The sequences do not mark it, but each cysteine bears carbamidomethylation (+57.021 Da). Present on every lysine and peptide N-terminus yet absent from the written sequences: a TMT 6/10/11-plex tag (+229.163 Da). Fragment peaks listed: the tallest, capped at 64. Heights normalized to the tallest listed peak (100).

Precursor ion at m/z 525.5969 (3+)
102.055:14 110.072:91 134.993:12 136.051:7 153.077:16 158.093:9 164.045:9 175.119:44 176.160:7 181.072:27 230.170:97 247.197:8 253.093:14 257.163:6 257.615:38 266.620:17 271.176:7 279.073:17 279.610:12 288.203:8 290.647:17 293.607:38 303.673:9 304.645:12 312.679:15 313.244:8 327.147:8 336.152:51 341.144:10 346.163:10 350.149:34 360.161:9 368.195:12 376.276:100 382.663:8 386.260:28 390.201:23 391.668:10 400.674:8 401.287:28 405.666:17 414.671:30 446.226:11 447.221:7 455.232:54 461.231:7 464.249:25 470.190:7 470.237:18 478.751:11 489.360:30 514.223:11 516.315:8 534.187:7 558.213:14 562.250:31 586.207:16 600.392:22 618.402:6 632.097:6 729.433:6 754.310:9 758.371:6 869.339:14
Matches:
1. CGDLEEELK with an aluminium ion in place of three protons (+23.958 Da); the site is not settled (prob. 0.90)
Observed mass: 1573.769 Da
Peak labels: y1 = 376.276 | y2 = 489.360 | y3 = 618.402 | b1 = 390.201 | b2 = 447.221 | b3 = 586.207 | y3-H2O = 600.392 | y4-H2O = 729.433 | a3 = 558.213 | imm(E) = 102.055 | cleaved tag = 230.170

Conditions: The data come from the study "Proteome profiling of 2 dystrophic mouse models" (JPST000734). The sample comes from Mus musculus. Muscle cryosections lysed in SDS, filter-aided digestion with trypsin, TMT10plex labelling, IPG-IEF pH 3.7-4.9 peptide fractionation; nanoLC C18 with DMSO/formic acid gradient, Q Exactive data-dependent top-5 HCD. Recorded for this sample: strain: C57BL/6 background; material: tibialis anterior muscle; health: mixed: healthy and Duchenne muscular dystrophy models; time: 80 weeks of age; multiplexed genotypes: wild type, mdx, mdx52 (3 mice each); fraction: IEF fraction 19. Protein cleavage by trypsin. Instrument: Q Exactive (fragmentation by HCD).